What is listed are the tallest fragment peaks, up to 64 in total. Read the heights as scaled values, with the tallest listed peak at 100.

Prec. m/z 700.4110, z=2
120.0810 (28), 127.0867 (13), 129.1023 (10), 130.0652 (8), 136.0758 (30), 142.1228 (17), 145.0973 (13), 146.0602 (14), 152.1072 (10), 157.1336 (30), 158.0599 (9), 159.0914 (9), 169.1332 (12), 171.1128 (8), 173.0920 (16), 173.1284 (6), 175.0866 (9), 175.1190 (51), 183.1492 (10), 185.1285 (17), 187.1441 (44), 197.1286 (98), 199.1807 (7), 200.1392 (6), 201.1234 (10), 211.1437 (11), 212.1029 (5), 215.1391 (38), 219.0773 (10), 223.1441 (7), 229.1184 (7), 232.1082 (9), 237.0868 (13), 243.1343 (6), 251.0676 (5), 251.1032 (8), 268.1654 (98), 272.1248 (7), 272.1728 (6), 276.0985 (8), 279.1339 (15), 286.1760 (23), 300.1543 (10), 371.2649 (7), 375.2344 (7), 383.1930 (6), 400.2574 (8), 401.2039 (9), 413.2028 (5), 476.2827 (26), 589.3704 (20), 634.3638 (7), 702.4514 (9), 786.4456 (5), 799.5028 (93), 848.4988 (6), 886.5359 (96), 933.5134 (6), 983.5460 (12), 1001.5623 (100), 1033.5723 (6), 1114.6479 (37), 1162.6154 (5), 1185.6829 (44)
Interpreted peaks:
175.1190 → y1
375.2344 → y3
476.2827 → y4
589.3704 → y5
702.4514 → y6
799.5028 → y7
400.2574 → y7++
886.5359 → y8
1001.5623 → y9
1114.6479 → y10
1185.6829 → y11
215.1391 → b2
286.1760 → b3
983.5460 → y9-H2O
197.1286 → b2-H2O
268.1654 → b3-H2O
187.1441 → a2
145.0973 → int TA-CO
157.1336 → int AL-CO
173.0920 → int TA
173.1284 → int TV-CO
183.1492 → int PL-CO
185.1285 → int AL
201.1234 → int TV
211.1437 → int PL
229.1184 → int LD
300.1543 → int ALD
401.2039 → int TALD
413.2028 → int LDSP
Peptide: LTALDSPLITTVR
Match confidence: 0.99
Modified residues: none
Formula: C62H110N16O20
Theoretical neutral mass: 1398.8082 Da
Precursor mass error: -0.6 ppm
Cleavages seen: 10 of 12
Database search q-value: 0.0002
From protein: Ornithine aminotransferase (PTSG_12279, F2UAW5)
Taxon: Salpingoeca rosetta
Observed mass: 1398.807 Da
Residues whose order the peaks leave open: L1-T2, T11-V12

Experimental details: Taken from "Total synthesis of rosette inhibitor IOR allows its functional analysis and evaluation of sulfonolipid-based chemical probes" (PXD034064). Digest: trypsin.